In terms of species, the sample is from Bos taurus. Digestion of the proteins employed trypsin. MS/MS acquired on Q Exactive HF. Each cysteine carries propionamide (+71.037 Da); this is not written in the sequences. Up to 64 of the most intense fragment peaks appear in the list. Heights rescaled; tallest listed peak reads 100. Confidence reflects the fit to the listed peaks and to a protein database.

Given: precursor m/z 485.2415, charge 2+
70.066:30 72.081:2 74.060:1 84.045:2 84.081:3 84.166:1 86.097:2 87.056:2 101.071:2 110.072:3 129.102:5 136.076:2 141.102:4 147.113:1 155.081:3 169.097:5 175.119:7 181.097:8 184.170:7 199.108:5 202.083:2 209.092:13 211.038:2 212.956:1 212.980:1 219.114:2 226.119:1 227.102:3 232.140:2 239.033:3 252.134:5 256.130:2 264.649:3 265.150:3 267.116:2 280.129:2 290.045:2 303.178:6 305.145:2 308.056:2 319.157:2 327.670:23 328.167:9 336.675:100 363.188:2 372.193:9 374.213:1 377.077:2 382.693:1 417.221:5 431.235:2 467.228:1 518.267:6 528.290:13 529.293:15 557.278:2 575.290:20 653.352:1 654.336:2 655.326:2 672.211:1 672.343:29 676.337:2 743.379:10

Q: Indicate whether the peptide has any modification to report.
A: No, there is none to report.

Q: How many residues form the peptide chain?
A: It contains 9 residues.

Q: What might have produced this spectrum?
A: EPAPGTNQR
Estimated probability: 99%

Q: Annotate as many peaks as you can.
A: y1 +R at 175.119, y2 +Q at 303.178, y3 +N at 417.221, y4 +T at 518.267, y5 +G at 575.290, y6 +P at 672.343, y6^2 at 336.675, y7 +A at 743.379, y7^2 at 372.193, b2 +EP at 227.102, y5-18 at 557.278, y6-18 at 654.336, y6-18^2 at 327.670, y7-18^2 at 363.188, b2-18 at 209.092, b3-18 at 280.129, a2 at 199.108, PA-28 internal at 141.102, PG internal at 155.081, PA internal at 169.097, APG internal at 226.119, PGT internal at 256.130, Imm-P at 70.066, Imm-T at 74.060, Imm-E-18 at 84.045, Imm-N at 87.056, Imm-Q at 101.071

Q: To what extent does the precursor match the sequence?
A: Calculated m/z: 485.2411; error: +0.9 ppm.

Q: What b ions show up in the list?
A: b2.

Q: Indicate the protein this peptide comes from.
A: COP9 signalosome subunit 7A (COPS7A, A0AAA9SGI8), residues 244 to 252.

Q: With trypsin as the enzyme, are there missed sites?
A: It has none.